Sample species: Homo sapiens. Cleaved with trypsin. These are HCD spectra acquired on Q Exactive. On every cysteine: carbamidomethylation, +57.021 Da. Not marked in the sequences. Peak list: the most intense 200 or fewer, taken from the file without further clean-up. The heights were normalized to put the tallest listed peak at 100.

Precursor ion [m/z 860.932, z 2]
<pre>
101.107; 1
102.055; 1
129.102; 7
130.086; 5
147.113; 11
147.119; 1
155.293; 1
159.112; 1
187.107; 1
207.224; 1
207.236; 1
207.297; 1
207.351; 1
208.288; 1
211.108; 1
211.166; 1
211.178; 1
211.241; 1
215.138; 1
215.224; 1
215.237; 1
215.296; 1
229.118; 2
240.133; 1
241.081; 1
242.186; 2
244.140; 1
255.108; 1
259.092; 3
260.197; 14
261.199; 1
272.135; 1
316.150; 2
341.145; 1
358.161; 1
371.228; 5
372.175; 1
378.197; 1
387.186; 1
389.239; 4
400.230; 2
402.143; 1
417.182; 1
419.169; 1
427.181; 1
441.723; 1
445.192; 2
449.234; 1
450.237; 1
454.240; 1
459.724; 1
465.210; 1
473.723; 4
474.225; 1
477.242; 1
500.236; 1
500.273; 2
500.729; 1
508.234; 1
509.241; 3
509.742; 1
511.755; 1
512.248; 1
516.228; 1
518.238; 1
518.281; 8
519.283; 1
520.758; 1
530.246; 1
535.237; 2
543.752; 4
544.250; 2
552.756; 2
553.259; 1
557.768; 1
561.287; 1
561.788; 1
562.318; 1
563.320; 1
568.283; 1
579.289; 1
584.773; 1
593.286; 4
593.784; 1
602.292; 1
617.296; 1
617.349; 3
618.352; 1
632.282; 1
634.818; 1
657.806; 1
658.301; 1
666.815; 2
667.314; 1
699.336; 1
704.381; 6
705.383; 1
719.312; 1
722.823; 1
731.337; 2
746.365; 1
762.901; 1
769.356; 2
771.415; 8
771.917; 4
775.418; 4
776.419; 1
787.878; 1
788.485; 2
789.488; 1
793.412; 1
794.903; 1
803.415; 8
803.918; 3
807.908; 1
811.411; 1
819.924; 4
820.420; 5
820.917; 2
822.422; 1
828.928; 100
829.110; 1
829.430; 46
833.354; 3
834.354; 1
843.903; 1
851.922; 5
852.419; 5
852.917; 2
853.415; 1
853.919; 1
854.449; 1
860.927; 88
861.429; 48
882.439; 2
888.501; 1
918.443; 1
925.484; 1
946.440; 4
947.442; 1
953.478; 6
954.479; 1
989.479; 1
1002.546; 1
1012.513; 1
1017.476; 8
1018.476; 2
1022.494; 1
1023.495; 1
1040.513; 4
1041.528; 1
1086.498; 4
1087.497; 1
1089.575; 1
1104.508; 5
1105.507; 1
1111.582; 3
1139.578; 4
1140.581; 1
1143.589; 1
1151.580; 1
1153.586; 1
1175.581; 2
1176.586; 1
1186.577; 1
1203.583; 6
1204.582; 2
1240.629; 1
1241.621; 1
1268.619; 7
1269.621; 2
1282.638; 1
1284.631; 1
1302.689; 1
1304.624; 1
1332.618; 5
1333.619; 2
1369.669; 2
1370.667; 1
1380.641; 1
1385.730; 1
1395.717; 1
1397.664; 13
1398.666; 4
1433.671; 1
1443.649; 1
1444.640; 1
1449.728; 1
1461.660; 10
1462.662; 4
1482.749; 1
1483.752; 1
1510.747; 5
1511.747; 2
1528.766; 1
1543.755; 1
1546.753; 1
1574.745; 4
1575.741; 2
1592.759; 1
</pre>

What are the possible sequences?
DRM[Oxidation]VNSNLASVEELK [99%]

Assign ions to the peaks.
147.113 → y1
260.197 → y2
389.239 → y3
518.281 → y4
617.349 → y5
704.381 → y6
775.418 → y7
888.501 → y8
1002.546 → y9
1089.575 → y10
1302.689 → y12
1449.728 → y13
803.415 → y14^2
272.135 → b2
419.169 → b3
518.238 → b4
632.282 → b5
719.312 → b6
833.354 → b7
417.182 → b7^2
946.440 → b8
473.723 → b8^2
1017.476 → b9
509.241 → b9^2
1104.508 → b10
552.756 → b10^2
1203.583 → b11
602.292 → b11^2
1332.618 → b12
666.815 → b12^2
1461.660 → b13
731.337 → b13^2
1574.745 → b14
787.878 → b14^2
129.102 → y1-18
130.086 → y1-17
242.186 → y2-18
371.228 → y3-18
500.273 → y4-18
1385.730 → y13-64
771.415 → y14-64^2
794.903 → y14-17^2
255.108 → b2-17
402.143 → b3-17
454.240 → b4-64
568.283 → b5-64
769.356 → b7-64
882.439 → b8-64
465.210 → b8-17^2
953.478 → b9-64
500.729 → b9-17^2
1040.513 → b10-64
1086.498 → b10-18
543.752 → b10-18^2
1139.578 → b11-64
593.286 → b11-18^2
1268.619 → b12-64
657.806 → b12-18^2
658.301 → b12-17^2
1397.664 → b13-64
1443.649 → b13-18
1444.640 → b13-17
722.823 → b13-17^2
1510.747 → b14-64
244.140 → a2
918.443 → a8
989.479 → a9
1175.581 → a11
1304.624 → a12
1433.671 → a13
1546.753 → a14
828.928 → precursor-64^2
851.922 → precursor-18^2
860.927 → precursor^2
159.112 → int(SV-28)
187.107 → int(SV)
211.108 → int(VE-18)
229.118 → int(VE)
241.081 → int(EE-18)
259.092 → int(EE)
316.150 → int(SVE)
358.161 → int(VEE)
372.175 → int(EEL)
387.186 → int(ASVE)
445.192 → int(SVEE)
101.107 → Imm-K
102.055 → Imm-E
261.199 → y2+i
474.225 → b8^2+i
509.742 → b9^2+i
519.283 → y4+i
544.250 → b10-18^2+i
553.259 → b10^2+i
593.784 → b11-18^2+i
618.352 → y5+i
667.314 → b12^2+i
705.383 → y6+i
771.917 → y14-64^2+i
776.419 → y7+i
803.918 → y14^2+i
829.430 → precursor-64^2+i
834.354 → b7+i
852.419 → precursor-18^2+i
852.917 → precursor-18^2+2i
853.415 → precursor-18^2+3i
861.429 → precursor^2+i
947.442 → b8+i
954.479 → b9-64+i
1018.476 → b9+i
1087.497 → b10-18+i
1105.507 → b10+i
1140.581 → b11-64+i
1176.586 → a11+i
1204.582 → b11+i
1269.621 → b12-64+i
1333.619 → b12+i
1398.666 → b13-64+i
1462.662 → b13+i
1511.747 → b14-64+i
1575.741 → b14+i